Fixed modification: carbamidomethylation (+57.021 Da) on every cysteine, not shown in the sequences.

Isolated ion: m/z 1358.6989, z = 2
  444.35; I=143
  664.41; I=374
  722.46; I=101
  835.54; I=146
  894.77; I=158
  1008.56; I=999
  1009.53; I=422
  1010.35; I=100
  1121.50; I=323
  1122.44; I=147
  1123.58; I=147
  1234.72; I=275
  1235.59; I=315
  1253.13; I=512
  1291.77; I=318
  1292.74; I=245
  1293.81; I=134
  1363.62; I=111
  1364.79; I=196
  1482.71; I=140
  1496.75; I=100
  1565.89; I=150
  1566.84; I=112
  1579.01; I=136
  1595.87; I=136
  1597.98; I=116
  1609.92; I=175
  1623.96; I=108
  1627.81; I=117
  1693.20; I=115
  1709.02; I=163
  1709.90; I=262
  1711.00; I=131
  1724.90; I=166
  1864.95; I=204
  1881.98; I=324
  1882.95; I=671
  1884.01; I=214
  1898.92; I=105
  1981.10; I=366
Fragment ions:
- 444.35: y4
- 664.41: y6
- 835.54: b8
- 1008.56: y9
- 1009.53: y9 13C
- 1121.50: y10
- 1122.44: y10 13C
- 1234.72: y11
- 1363.62: y12
- 1482.71: b14
- 1595.87: b15
- 1709.02: b16
- 1864.95: y17-NH3
- 1881.98: y17
- 1981.10: y18
Candidate: VLPVVLDVGTDNMELLNDDGYLGVR
Reliability: 90%
Modified residues: none | Precursor error: +1.6 ppm | Bond coverage: 8 of 24

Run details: The sample analysed here came from Cutibacterium granulosum DSM 20700. The proteins were cleaved with trypsin. Mass spectrometer Orbitrap Fusion Lumos, fragmentation CID. Fragment m/z values are accurate only to about 0.5.